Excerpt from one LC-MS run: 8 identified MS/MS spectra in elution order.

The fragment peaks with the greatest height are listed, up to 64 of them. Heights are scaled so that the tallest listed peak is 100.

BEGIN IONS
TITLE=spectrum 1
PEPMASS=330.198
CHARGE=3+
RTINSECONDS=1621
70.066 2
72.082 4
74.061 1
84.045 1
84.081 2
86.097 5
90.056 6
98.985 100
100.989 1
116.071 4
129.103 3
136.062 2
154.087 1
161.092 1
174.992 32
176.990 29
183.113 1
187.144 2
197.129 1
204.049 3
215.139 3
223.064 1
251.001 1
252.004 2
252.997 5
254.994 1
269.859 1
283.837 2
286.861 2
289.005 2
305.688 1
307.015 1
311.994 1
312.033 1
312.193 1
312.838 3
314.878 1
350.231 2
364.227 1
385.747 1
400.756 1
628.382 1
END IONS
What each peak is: {"90.06": "y_1", "161.09": "y_2", "628.38": "b_5", "364.23": "b_6^2+", "305.69": "b_5-18^2+", "72.08": "imm(V)", "74.06": "imm(T)", "84.05": "imm(E-18)", "84.08": "imm(K-17)", "86.10": "imm(L/I)"}
First choice: RLTKEVTAA
Certainty: 0.90
Lower-ranked matches: none close

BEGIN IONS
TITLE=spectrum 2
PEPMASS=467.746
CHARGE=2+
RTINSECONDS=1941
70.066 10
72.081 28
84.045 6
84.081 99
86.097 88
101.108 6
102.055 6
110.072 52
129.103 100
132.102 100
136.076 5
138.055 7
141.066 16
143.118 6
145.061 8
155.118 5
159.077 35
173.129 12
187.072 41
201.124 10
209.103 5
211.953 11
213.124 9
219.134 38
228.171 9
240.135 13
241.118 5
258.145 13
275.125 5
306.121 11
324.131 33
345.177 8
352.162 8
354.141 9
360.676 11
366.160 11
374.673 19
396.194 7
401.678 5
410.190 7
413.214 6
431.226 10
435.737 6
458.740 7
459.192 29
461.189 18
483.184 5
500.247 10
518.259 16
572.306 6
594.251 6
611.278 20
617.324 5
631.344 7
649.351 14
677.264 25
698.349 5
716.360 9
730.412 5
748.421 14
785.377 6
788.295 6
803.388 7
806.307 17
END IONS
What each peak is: {"132.10": "y_1", "219.13": "y_2", "649.35": "y_7", "748.42": "y_8", "187.07": "b_2", "572.31": "b_6", "716.36": "b_8", "803.39": "b_9", "201.12": "y_2-18", "345.18": "y_4-18", "631.34": "y_7-18", "730.41": "y_8-18", "698.35": "b_8-18", "785.38": "b_9-18", "159.08": "a_2", "258.15": "a_3", "458.74": "p-18^2+", "72.08": "imm(V)", "84.05": "imm(E-18)", "84.08": "imm(K-17)", "86.10": "imm(L/I)", "101.11": "imm(K)", "102.06": "imm(E)"}
First choice: GEVKGTSGSL
Certainty: 0.99
Lower-ranked matches: none close

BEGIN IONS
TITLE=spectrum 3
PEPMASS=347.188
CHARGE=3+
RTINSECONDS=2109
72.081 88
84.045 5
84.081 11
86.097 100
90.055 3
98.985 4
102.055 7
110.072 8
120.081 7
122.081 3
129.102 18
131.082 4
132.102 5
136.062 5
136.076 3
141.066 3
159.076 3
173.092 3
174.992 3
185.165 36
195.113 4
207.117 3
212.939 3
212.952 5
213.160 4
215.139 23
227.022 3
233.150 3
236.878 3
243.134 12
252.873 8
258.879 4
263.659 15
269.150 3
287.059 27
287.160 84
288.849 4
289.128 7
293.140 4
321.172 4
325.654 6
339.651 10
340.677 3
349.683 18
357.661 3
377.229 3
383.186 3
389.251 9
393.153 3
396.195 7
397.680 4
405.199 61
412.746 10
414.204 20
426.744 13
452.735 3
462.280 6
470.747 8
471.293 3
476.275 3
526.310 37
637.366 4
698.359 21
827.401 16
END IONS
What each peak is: {"132.10": "y_1", "233.15": "y_2", "389.25": "y_3", "526.31": "y_4", "263.66": "y_4^2+", "321.17": "y_5^2+", "698.36": "y_6", "349.68": "y_6^2+", "827.40": "y_7", "414.20": "y_7^2+", "470.75": "y_8^2+", "213.16": "b_2", "215.14": "y_2-18", "340.68": "y_6-18^2+", "405.20": "y_7-18^2+", "185.17": "a_2", "243.13": "int IE", "72.08": "imm(V)", "84.05": "imm(E-18)", "86.10": "imm(L/I)", "102.06": "imm(E)", "110.07": "imm(H)"}
First choice: VIEGDHRTL
Certainty: 0.90
Lower-ranked matches: none close

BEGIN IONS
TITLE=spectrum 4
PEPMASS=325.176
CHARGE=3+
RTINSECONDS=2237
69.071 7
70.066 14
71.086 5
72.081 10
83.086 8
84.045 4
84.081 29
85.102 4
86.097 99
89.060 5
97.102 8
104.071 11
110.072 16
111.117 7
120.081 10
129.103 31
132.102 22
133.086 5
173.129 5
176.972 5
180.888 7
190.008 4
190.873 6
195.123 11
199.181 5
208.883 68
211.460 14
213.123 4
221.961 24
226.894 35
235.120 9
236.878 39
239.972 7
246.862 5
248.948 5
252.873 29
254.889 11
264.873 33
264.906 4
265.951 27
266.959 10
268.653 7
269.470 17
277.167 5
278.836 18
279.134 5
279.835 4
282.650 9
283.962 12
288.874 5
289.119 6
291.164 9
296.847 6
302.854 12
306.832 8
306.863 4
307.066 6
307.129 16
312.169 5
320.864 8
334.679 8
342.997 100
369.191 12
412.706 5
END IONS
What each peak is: {"132.10": "y_1", "291.16": "b_5^2+", "334.68": "b_6^2+", "282.65": "b_5-17^2+", "369.19": "b_7-18^2+", "412.71": "b_8-18^2+", "70.07": "imm(P)", "84.08": "imm(K-17)", "86.10": "imm(L/I)", "110.07": "imm(H)", "120.08": "imm(F)"}
First choice: KAFPHSSSL
Certainty: 0.90
Lower-ranked matches: none close

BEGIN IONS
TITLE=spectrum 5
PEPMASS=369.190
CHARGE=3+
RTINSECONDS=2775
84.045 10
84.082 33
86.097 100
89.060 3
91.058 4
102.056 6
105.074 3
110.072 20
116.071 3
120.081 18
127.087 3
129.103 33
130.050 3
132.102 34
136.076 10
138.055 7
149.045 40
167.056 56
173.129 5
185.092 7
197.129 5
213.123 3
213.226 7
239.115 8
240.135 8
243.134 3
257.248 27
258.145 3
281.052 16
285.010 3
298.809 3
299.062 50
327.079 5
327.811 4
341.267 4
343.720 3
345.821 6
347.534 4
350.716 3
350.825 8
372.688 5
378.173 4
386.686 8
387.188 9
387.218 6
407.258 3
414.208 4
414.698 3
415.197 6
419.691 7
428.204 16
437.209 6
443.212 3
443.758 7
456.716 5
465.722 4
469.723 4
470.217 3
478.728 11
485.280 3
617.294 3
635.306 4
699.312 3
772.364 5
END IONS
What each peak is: {"132.10": "y_1", "258.15": "b_2", "387.19": "b_3", "635.31": "b_5", "772.36": "b_6", "386.69": "b_6^2+", "437.21": "b_7^2+", "240.14": "b_2-18", "185.09": "b_3-18^2+", "617.29": "b_5-18", "378.17": "b_6-17^2+", "428.20": "b_7-18^2+", "478.73": "b_8-18^2+", "84.05": "imm(E-18)", "84.08": "imm(K-17)", "86.10": "imm(L/I)", "102.06": "imm(E)", "110.07": "imm(H)", "120.08": "imm(F)"}
First choice: KEEFTHTTL
Certainty: 0.99
Lower-ranked matches: none close

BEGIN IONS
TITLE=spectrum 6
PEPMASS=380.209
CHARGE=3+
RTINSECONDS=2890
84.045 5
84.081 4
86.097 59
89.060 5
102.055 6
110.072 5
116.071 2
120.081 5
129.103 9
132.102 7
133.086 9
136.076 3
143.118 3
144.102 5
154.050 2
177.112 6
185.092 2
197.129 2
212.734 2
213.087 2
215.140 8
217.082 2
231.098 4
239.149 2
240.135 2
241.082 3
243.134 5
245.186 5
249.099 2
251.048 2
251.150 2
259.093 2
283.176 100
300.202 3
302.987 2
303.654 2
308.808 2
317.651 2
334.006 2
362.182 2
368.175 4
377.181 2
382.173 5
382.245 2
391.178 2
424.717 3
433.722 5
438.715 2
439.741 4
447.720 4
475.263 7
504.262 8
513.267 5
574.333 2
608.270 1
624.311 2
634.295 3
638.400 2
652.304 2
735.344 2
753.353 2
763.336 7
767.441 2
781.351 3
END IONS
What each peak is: {"132.10": "y_1", "245.19": "y_2", "382.25": "y_3", "638.40": "y_5", "767.44": "y_6", "513.27": "y_8^2+", "243.13": "b_2", "447.72": "b_7^2+", "504.26": "b_8^2+", "439.74": "y_7-18^2+", "438.72": "b_7-18^2+", "215.14": "a_2", "84.05": "imm(E-18)", "84.08": "imm(K-17)", "86.10": "imm(L/I)", "102.06": "imm(E)", "110.07": "imm(H)"}
First choice: LEEEKQHLL
Certainty: 0.99
Lower-ranked matches: none close

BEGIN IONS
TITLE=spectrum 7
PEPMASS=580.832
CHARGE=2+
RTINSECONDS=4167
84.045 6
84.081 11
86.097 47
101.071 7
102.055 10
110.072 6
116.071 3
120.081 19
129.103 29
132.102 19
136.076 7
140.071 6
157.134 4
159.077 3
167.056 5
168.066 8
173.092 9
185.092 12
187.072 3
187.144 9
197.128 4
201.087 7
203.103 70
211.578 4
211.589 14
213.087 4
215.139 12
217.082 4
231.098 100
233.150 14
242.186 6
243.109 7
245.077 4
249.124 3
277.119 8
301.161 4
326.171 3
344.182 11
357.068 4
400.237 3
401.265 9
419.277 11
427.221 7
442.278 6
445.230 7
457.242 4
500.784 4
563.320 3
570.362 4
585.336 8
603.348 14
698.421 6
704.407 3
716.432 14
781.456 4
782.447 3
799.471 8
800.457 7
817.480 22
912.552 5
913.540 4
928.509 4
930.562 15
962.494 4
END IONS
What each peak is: {"132.10": "y_1", "233.15": "y_2", "603.35": "y_5", "716.43": "y_6", "817.48": "y_7", "930.56": "y_8", "231.10": "b_2", "344.18": "b_3", "445.23": "b_4", "800.46": "b_7", "928.51": "b_8", "215.14": "y_2-18", "457.24": "y_4-18", "585.34": "y_5-18", "698.42": "y_6-18", "799.47": "y_7-18", "400.24": "y_7-18^2+", "912.55": "y_8-18", "913.54": "y_8-17", "213.09": "b_2-18", "326.17": "b_3-18", "427.22": "b_4-18", "782.45": "b_7-18", "203.10": "a_2", "242.19": "int LK", "243.11": "int NQ", "84.05": "imm(E-18)", "84.08": "imm(K-17)", "86.10": "imm(L/I)", "101.07": "imm(Q)", "102.06": "imm(E)"}
First choice: TELTLKNQTL
Certainty: 0.99
Lower-ranked matches: none close

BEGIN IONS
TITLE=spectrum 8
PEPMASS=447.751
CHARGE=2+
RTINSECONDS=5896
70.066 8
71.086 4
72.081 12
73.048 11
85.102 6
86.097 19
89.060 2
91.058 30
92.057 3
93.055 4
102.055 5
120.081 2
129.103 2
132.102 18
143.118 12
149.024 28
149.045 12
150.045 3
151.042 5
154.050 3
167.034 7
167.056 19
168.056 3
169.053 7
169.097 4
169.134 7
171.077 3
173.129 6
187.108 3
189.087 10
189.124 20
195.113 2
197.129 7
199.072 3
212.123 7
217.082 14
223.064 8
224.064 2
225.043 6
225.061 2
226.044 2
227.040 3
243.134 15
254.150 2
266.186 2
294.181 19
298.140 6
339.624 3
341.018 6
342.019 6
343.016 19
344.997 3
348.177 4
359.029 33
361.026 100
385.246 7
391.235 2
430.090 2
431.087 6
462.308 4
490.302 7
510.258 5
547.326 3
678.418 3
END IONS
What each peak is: {"132.10": "y_1", "189.12": "y_2", "385.25": "y_4", "678.42": "y_7", "217.08": "b_2", "510.26": "b_5", "199.07": "b_2-18", "189.09": "a_2", "254.15": "int PVG", "294.18": "int PPV", "391.24": "int PPVP", "490.30": "int PPVPV", "547.33": "int PPVPVG", "70.07": "imm(P)", "72.08": "imm(V)", "86.10": "imm(L/I)", "102.06": "imm(E)"}
First choice: SEPPVPVGL
Certainty: 0.98
Lower-ranked matches: none close

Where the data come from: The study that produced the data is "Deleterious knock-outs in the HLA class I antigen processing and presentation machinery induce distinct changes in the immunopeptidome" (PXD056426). The analysed material came from Homo sapiens. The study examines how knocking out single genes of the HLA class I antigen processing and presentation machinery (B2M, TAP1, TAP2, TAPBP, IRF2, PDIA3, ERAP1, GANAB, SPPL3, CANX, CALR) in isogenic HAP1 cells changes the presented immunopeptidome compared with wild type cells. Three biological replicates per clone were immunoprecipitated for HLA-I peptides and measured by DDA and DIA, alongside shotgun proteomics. Sample details: strain: HAP1; material: cultured cells; extract: HLA class I immunopeptides (W6/32 immunoprecipitation). The peptides went into the measurement without being digested by a protease. Data were collected with HCD fragmentation on Q Exactive HF.